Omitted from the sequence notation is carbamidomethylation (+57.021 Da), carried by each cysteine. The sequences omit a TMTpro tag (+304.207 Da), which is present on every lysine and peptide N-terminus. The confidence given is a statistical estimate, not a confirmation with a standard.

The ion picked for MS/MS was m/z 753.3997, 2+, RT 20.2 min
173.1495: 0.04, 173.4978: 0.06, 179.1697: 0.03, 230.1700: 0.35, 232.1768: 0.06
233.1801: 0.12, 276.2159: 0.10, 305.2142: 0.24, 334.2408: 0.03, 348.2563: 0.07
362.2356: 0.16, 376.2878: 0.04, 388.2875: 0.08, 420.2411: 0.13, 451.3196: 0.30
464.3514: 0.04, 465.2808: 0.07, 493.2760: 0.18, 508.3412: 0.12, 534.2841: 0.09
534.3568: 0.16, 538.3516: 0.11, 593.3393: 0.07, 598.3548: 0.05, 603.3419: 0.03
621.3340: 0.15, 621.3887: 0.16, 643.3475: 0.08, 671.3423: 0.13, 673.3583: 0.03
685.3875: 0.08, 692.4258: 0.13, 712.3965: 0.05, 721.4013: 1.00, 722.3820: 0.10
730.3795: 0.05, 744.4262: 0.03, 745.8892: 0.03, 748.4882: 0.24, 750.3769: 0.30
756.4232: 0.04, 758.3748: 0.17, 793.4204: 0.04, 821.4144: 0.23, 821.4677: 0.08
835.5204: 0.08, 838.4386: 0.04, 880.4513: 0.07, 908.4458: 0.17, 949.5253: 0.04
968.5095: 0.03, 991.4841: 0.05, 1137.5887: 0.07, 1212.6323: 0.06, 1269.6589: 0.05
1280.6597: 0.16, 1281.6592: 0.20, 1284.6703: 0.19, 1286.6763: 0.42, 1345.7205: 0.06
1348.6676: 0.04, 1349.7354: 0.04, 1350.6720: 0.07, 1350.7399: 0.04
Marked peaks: 451.3196 [y1 +K], 598.3548 [y2 +M[Oxidation]], 685.3875 [y3 +S], 756.4232 [y4 +A], 362.2356 [b1 +G], 493.2760 [b2 +M], 621.3340 [b3 +Q], 750.3769 [b4 +E], 821.4144 [b5 +A], 908.4458 [b6 +S], 534.3568 [y2-CH4SO], 621.3887 [y3-CH4SO], 692.4258 [y4-CH4SO], 821.4677 [y5-CH4SO], 949.5253 [y6-CH4SO], 991.4841 [b7-CH4SO], 334.2408 [a1], 465.2808 [a2], 593.3393 [a3], 722.3820 [a4], 793.4204 [a5], 880.4513 [a6], 721.4013 [p-CH4SO++], 305.2142 [intact tag]
First choice: GMQEASM[Oxidation]K, probability 99%
Modifications: oxidation on M7; Elemental formula: C50[13C]14H110N12[15N]4O20S2; Calculated monoisotopic mass: 1504.7875 Da; Intensity explained: 50%; From protein: Amphiphysin (Amph, O08838); Species: Rattus norvegicus; Neutral mass: 1504.785 Da

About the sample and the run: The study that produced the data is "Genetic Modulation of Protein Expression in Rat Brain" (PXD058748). Species sampled: Rattus norvegicus. The sample: material: whole brain. Digest: trypsin. Spectra were acquired by HCD fragmentation; the instrument was Orbitrap Fusion.